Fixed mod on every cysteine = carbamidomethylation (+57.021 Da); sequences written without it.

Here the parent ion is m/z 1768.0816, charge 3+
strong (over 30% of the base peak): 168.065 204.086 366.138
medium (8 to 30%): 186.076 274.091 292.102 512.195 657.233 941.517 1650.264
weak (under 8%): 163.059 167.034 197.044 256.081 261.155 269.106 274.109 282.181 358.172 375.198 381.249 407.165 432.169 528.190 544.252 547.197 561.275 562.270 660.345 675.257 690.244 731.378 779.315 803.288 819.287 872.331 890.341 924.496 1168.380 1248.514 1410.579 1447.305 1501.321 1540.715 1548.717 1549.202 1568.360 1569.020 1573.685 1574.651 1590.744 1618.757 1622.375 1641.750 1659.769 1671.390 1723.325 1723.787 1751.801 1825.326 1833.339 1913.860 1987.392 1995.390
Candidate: MHYDQSQPPYYNVTAM[Oxidation]NVPIAVWNGGK with an N-glycan of about 2206 Da, composition not settled, 0.90
Interpreted peaks: 261.155 y3, 375.198 y4, 561.275 y5, 660.345 y6, 731.378 y7, 941.517 y9, 269.106 b2, 432.169 b3, 547.197 b4, 675.257 b5, 890.341 b7, 1410.579 b11, 358.172 y4-NH3, 544.252 y5-NH3, 924.496 y9-NH3, 872.331 b7-H2O, 168.065 ox HexNAc-2H2O, 186.076 ox HexNAc-H2O, 204.086 ox HexNAc, 274.091 ox NeuAc-H2O, 292.102 ox NeuAc, 366.138 ox HexHexNAc, 512.195 ox HexHexNAcFuc, 528.190 ox Hex2HexNAc, 657.233 ox HexHexNAcNeuAc, 1548.717 Y0^2+, 1650.264 Y1^2+, 1751.801 Y2^2+, 1913.860 Y4^2+, 282.181 int(PIA), 381.249 int(VPIA)

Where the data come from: The enzyme used for digestion was trypsin. Fragmentation was carried out by HCD.